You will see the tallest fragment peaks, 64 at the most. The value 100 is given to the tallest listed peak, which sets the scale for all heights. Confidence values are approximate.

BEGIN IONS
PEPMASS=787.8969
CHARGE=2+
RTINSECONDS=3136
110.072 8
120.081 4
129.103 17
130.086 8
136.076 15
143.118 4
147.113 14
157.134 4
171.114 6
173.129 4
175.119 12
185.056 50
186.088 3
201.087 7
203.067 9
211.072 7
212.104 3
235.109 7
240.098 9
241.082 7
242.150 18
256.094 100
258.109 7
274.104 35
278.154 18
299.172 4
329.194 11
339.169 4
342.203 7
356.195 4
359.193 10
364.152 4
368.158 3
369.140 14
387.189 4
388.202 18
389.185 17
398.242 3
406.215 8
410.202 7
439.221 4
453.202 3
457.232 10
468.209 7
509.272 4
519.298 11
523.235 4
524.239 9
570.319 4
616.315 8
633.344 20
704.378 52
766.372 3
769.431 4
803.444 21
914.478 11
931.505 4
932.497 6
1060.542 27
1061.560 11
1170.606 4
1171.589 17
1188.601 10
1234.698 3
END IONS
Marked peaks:
147.113  y1
278.154  y2
406.215  y3
519.298  y4
633.344  y5
704.378  y6
803.444  y7
931.505  y8
1060.542  y9
1188.601  y10
203.067  b2
274.104  b3
387.189  b4
129.103  y1-H2O
130.086  y1-NH3
388.202  y3-H2O
389.185  y3-NH3
616.315  y5-NH3
914.478  y8-NH3
1171.589  y10-NH3
185.056  b2-H2O
256.094  b3-H2O
359.193  a4
143.118  int. VA-CO
171.114  int. VA
186.088  int. AN
242.150  int. IQ
258.109  int. QQ(deam)
299.172  int. QVA
356.195  int. NLQ
398.242  int. VANL
Leading candidate: DSAIQQ(deam)QVANLQMK
Reliability: moderate, 75%
Alternatives: DSAIQQQ(deam)VANLQMK [very weak, 25%]
Source protein: Cytoplasmic dynein 1 heavy chain 1 (DYNC1H1, Q14204)
Measured neutral mass: 1573.779 Da

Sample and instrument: The biological source of the sample is Homo sapiens. The digesting enzyme was trypsin. Fragmentation was done with HCD.